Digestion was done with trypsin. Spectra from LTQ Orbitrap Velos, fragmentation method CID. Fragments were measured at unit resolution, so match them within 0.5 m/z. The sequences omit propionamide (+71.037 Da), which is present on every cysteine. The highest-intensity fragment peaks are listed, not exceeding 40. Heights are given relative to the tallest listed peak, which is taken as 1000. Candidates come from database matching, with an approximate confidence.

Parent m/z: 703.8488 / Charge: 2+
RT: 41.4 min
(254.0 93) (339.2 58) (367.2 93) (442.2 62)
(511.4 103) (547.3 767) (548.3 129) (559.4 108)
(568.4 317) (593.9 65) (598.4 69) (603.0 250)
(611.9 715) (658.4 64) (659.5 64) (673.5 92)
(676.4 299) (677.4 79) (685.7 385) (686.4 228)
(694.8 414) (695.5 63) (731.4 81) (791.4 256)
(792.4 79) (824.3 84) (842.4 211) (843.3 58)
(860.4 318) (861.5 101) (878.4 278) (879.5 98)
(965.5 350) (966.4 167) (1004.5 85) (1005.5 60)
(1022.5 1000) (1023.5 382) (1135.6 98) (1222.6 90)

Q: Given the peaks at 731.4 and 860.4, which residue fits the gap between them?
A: Observed difference: 129.0. Matching residue: glutamate (E). Residue mass: 129.0.

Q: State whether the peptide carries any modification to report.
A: No modifications to list.

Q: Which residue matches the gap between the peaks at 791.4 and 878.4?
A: Gap of 87.0 observed, consistent with residue mass 87.0 for serine (S).

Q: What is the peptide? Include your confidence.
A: ALSIGSSDEPQFR - 0.99

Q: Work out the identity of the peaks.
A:
b3-H2O 254.0
b4-H2O 367.2
b5 442.2
b6-H2O 511.4
y4 547.3
y4 iso1 548.3
y10-H2O++ 559.4
y10++ 568.4
b7-H2O 598.4
y11-H2O++ 603.0
y11++ 611.9
y5-H2O 658.4
y5 676.4
y5 iso1 677.4
precursor-H2O++ 694.8
b8 731.4
y6 791.4
y6 iso1 792.4
b9-H2O 842.4
b9-H2O iso1 843.3
b9 860.4
b9 iso1 861.5
y7 878.4
y7 iso1 879.5
y8 965.5
y8 iso1 966.4
y9-H2O 1004.5
y9 1022.5
y9 iso1 1023.5
y10 1135.6
y11 1222.6

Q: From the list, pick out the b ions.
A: b5, b8 and b9.

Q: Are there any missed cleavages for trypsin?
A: Missed sites: 0.

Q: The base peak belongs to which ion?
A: m/z: 1022.5 | Ion: y9 | Description: the last 9 residues (GSSDEPQFR), charge 1+

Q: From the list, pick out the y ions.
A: y4, y5, y6, y7, y8, y9, y10 and y11.